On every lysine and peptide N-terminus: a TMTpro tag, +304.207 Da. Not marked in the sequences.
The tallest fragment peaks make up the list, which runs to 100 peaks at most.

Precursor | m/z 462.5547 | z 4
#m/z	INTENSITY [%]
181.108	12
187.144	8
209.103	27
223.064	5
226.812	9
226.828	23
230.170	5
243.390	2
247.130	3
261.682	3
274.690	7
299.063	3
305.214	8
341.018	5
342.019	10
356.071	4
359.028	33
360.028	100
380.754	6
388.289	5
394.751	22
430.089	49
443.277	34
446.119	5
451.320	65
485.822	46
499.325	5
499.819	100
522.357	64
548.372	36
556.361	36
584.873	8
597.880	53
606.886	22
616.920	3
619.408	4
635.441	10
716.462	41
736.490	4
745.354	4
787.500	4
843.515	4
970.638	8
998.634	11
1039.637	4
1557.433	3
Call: RVVEPLITLAK (99%)
PTMs: only the fixed ones | Chemical formula: C73[13C]14H153N17[15N]4O21 | Theoretical neutral mass: 1846.1901 Da | Error: -0.2 ppm | Bond coverage: 7 of 10 | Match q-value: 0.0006 | Precursor neutral mass: 1846.190 Da | Residues whose order the peaks leave open: R1-E4
What each peak is: y(2)^2 at 261.68, tag ion at 305.21, b(4)^2 at 394.75, b(5)^2 at 443.28, y(1) at 451.32, b(6)^2 at 499.82, y(2) at 522.36, b(7)^2 at 556.36, b(8)-18^2 at 597.88, b(8)^2 at 606.89, y(3) at 635.44, y(4) at 736.49, a(6) at 970.64, b(6) at 998.63

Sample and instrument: Peptides were produced with trypsin as the protease. The mass spectrometer was Orbitrap Fusion Lumos.